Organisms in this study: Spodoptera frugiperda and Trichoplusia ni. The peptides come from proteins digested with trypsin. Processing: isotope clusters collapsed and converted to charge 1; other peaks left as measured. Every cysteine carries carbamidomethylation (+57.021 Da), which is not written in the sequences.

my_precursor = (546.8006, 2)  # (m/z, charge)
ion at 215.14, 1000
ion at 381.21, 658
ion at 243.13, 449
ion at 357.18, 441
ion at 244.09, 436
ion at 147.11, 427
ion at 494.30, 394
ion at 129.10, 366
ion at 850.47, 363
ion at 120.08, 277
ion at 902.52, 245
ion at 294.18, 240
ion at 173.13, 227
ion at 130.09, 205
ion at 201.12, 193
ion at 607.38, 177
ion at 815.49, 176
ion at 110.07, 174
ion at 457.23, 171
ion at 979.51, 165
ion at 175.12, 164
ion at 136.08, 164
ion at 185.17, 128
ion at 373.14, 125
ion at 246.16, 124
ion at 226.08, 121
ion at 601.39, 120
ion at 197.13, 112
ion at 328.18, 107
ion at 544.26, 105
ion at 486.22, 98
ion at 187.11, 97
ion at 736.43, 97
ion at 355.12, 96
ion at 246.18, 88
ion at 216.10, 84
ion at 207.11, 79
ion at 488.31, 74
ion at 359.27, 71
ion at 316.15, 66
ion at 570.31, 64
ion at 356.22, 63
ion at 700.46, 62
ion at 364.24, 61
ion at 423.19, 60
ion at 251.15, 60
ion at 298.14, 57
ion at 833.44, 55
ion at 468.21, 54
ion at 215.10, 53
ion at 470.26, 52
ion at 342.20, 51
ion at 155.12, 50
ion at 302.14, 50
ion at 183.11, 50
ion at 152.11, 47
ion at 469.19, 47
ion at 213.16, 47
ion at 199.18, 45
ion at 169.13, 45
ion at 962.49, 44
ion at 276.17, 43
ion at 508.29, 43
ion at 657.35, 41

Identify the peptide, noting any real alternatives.
1. LENEIISFK, probability 99%

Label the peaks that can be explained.
147.11  y1
294.18  y2
381.21  y3
494.30  y4
607.38  y5
736.43  y6
850.47  y7
979.51  y8
243.13  b2
357.18  b3
486.22  b4
129.10  y1-H2O
130.09  y1-NH3
276.17  y2-H2O
833.44  y7-NH3
962.49  y8-NH3
468.21  b4-H2O
469.19  b4-NH3
215.14  a2
173.13  internal-IS-CO
183.11  internal-IS-H2O
201.12  internal-IS
216.10  internal-EN-CO
226.08  internal-EN-H2O
244.09  internal-EN
355.12  internal-ENE-H2O
356.22  internal-EII
373.14  internal-ENE
120.08  immonium F